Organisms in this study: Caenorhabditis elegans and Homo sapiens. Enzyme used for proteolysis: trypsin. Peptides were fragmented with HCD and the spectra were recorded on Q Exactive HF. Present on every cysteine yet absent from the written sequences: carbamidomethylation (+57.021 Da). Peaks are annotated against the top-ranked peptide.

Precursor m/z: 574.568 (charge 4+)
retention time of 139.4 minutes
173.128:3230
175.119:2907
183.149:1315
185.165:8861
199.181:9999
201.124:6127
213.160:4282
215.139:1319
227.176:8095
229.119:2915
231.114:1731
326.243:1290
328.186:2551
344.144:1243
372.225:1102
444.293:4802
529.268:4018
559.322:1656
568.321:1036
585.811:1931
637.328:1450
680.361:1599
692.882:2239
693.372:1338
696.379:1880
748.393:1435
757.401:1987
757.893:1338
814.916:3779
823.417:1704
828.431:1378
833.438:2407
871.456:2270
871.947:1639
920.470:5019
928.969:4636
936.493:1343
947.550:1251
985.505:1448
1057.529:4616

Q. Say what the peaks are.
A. 175.119 -> y1 +R, 444.293 -> y4 +GVL, 559.322 -> y5 +D, 696.379 -> y6 +H, 833.438 -> y7 +H, 920.470 -> y8 +S, 1057.529 -> y9 +H, 529.268 -> y9++, 585.811 -> y10++ +I, 692.882 -> y12++ +TL, 757.401 -> y13++ +E, 814.916 -> y14++ +D, 871.456 -> y15++ +L, 928.969 -> y16++ +D, 985.505 -> y17++ +L, 227.176 -> b2 +IL, 326.243 -> b3 +V, 748.393 -> y13-H2O++, 199.181 -> a2, 185.165 -> internal LV-CO, 201.124 -> internal LD-CO, 213.160 -> internal LV, 215.139 -> internal TL, 229.119 -> internal LD, 328.186 -> internal VLD, 344.144 -> internal DLD

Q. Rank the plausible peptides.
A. ILVLDLDETLIHSHHDGVLR
Confidence: 0.99

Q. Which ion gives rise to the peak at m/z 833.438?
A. The peak at m/z 833.438 comes from y7, that is, the last 7 residues (HHDGVLR), charge 1+.

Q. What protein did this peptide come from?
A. CTD nuclear envelope phosphatase 1 homolog (cnep-1, Q20432, Caenorhabditis elegans), residues 59 to 78 (shared; other genes: 1).